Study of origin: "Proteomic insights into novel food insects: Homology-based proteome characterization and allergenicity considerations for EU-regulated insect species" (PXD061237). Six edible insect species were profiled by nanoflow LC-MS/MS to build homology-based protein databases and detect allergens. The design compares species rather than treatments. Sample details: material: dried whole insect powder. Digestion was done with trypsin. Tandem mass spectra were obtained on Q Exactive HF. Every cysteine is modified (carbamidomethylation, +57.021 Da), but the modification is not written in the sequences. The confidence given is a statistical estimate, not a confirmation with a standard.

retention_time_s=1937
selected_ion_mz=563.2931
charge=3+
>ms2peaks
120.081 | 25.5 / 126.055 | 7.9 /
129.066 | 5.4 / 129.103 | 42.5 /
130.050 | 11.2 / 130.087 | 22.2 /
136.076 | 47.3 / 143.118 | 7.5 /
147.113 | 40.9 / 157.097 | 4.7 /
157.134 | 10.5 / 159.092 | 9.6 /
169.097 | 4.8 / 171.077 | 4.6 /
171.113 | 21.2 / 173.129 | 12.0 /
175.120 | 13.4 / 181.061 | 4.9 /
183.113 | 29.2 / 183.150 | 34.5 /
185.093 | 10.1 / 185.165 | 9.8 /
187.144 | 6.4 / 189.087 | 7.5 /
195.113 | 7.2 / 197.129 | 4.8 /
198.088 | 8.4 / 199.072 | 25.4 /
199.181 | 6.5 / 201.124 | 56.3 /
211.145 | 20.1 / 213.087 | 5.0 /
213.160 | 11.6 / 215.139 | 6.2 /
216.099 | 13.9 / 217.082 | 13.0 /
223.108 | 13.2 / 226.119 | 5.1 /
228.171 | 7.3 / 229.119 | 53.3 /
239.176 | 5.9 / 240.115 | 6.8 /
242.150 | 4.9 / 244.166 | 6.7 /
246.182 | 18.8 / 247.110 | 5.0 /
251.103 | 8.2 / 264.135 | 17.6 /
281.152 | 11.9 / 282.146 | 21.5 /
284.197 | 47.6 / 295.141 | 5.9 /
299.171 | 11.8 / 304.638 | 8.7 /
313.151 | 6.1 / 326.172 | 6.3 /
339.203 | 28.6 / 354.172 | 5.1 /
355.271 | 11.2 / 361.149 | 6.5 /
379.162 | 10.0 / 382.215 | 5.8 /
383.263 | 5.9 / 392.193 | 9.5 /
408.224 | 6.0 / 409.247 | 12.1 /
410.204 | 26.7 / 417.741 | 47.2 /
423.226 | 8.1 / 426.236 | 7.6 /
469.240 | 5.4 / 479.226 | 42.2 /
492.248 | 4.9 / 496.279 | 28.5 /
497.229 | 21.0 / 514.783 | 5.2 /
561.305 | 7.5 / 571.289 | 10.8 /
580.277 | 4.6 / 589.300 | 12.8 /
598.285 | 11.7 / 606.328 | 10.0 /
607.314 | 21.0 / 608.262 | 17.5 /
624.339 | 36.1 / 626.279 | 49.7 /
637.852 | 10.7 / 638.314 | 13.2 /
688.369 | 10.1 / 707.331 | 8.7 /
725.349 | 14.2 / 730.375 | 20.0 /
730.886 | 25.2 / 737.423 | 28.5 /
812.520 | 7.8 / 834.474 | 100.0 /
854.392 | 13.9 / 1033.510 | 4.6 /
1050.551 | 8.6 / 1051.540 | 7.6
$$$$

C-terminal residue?
Lysine, written K.

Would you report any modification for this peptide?
No, there is none to report.

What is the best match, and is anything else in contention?
LDPPSQSEPLQSYVK, 99%

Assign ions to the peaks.
129.103 y1-H2O+, 130.087 y1-NH3+, 136.076 immonium Y, 147.113 y1+, 201.124 a2+, 228.171 y2-H2O+, 229.119 b2+, 246.182 y2+, 264.135 internal-PPS-H2O, 282.146 internal-PPS, 295.141 internal-PSQ-H2O, 313.151 internal-PSQ, 326.172 b3+, 339.203 internal-PLQ, 361.149 internal-QSY-H2O, 379.162 internal-QSY, 409.247 y3+, 410.204 internal-PPSQ, 417.741 y7++, 423.226 b4+, 426.236 internal-PLQS, 492.248 b5-H2O+, 496.279 y4+, 589.300 internal-PLQSY, 606.328 y5-H2O+, 607.314 y5-NH3+, 624.339 y5+, 626.279 internal-PPSQSE, 638.314 b6+, 688.369 internal-PLQSYV, 725.349 b7+, 730.375 y13++, 737.423 y6+, 834.474 y7+, 854.392 b8+, 1050.551 y9+

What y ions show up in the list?
y1, y2, y3, y4, y5, y6, y7, y9 and y13.

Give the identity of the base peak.
The signal at m/z 834.474 is annotated y7+: the last 7 residues (PLQSYVK), charge 1+.

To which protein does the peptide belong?
Vitellogenin B (A0A4Y5R7W2, Locusta migratoria), residues 137 to 151; the same sequence is also encoded elsewhere (other genes: 1).